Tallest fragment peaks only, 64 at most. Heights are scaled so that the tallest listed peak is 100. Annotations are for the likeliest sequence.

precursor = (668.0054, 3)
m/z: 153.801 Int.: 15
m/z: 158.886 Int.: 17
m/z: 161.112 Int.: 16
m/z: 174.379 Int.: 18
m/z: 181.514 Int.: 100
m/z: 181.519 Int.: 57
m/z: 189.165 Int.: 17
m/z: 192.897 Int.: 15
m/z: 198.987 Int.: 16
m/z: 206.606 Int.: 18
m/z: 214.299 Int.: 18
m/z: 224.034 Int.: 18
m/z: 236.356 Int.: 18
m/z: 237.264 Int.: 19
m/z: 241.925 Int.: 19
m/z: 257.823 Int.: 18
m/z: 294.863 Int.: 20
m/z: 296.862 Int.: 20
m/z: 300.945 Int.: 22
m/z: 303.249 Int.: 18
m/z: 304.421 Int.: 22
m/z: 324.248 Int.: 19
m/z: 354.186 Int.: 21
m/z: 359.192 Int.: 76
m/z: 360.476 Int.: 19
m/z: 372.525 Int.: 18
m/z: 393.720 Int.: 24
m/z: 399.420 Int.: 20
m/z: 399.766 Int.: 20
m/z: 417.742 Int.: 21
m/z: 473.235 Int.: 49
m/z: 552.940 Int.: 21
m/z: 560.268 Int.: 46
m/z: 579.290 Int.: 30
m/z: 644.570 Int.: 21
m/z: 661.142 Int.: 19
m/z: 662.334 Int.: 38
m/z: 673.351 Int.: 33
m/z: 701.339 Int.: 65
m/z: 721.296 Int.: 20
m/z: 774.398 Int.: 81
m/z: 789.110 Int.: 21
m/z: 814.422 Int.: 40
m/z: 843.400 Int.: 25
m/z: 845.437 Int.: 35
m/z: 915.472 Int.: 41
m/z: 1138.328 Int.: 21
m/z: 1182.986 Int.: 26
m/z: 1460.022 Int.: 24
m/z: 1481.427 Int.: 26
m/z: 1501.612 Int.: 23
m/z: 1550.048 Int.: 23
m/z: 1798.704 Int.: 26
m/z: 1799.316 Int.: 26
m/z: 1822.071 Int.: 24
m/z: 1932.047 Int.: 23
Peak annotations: y7 774.398, y3 359.192, b6 701.339, y4 473.235, y5 560.268, b8 915.472, b7 814.422, precursor-NH3+++ 662.334, y8 845.437, y6 673.351, b10++ 579.290
Assignment: MRDQVALTNQATLSNPDK
Chance of being right: 99%
Elemental formula: C82H140N26O30S
Calculated monoisotopic mass: 2000.9949 Da
Precursor mass error: -0.3 ppm
Matched intensity: 34%
Cleavages seen: 9 of 17
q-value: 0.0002
Order not fixed by the main ion series: M1-A6, N9-Q10, P16-K18

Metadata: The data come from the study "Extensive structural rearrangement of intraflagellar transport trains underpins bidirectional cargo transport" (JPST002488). The sample is from Chlamydomonas reinhardtii. Sample conditions: strain: CC-4422 (dhc1b-3, mt+); genotype: dhc1b-3 temperature-sensitive dynein-2 heavy chain mutant; material: cilia; treatment: 34 °C for 10 hours, in situ DSSO cross-linking; medium: Tris-acetate-phosphate (TAP); extract: DSSO cross-linked peptides, size exclusion chromatography fraction; fraction: SEC C4. The digestion used trypsin. Instrument: Orbitrap Eclipse.